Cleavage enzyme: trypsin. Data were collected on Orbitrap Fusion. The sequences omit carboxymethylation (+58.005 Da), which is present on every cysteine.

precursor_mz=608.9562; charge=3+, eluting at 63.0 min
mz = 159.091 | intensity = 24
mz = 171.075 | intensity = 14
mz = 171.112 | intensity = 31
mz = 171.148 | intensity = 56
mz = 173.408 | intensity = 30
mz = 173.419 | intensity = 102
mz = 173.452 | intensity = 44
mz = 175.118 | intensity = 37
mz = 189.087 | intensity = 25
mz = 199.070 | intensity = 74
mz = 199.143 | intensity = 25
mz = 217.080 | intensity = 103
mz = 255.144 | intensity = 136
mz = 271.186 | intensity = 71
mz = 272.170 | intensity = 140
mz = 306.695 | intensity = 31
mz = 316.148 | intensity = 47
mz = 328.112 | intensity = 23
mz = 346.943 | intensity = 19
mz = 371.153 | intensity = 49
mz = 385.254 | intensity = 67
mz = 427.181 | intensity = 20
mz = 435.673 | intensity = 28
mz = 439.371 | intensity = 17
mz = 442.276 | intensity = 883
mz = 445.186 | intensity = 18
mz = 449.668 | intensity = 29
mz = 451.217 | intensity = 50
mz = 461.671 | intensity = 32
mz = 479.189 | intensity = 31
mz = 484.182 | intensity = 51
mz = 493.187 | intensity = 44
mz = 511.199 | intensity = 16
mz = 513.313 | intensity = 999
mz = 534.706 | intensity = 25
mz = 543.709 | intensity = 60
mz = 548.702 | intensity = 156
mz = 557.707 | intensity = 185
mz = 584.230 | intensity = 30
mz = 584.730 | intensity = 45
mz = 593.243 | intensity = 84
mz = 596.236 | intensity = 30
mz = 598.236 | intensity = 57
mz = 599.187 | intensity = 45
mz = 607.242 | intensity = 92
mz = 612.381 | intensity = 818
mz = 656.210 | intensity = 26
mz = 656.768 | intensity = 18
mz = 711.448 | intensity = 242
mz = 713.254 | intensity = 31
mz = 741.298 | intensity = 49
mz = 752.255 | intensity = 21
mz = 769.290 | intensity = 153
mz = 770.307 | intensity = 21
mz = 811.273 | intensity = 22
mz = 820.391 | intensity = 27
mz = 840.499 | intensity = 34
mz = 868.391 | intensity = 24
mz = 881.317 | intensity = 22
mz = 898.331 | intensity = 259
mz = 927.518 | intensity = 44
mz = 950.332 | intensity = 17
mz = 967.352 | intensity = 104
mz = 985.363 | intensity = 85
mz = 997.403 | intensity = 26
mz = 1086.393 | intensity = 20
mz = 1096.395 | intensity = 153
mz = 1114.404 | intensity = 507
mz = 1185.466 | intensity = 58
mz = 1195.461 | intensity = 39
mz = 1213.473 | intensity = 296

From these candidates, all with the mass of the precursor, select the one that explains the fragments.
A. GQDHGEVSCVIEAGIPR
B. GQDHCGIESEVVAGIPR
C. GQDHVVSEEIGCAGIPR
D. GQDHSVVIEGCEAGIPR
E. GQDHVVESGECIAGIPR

Answer: B, GQDHCGIESEVVAGIPR. Compare the matched b and y ions: 7 for A, 23 for B, 7 for C, 7 for D and 7 for E.

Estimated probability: 99%
Assignments: 171.112 [internal GI], 171.148 [internal VV-CO], 175.118 [y1], 189.087 [internal ES-CO], 199.070 [internal ES-H2O], 199.143 [internal VV], 217.080 [internal ES], 255.144 [y2-NH3], 272.170 [y2], 306.695 [y6^2], 316.148 [internal SEV], 385.254 [y3], 442.276 [y4], 449.668 [b8^2], 484.182 [b9-H2O^2], 493.187 [b9^2], 513.313 [y5], 548.702 [b10-H2O^2], 557.707 [b10^2], 598.236 [b11-H2O^2], 599.187 [b5], 607.242 [b11^2], 612.381 [y6], 656.210 [b6], 656.768 [b12^2], 711.448 [y7], 741.298 [a7], 752.255 [b7-NH3], 769.290 [b7], 820.391 [y15^2], 840.499 [y8], 898.331 [b8], 927.518 [y9], 967.352 [b9-H2O], 985.363 [b9], 1096.395 [b10-H2O], 1114.404 [b10], 1195.461 [b11-H2O], 1213.473 [b11]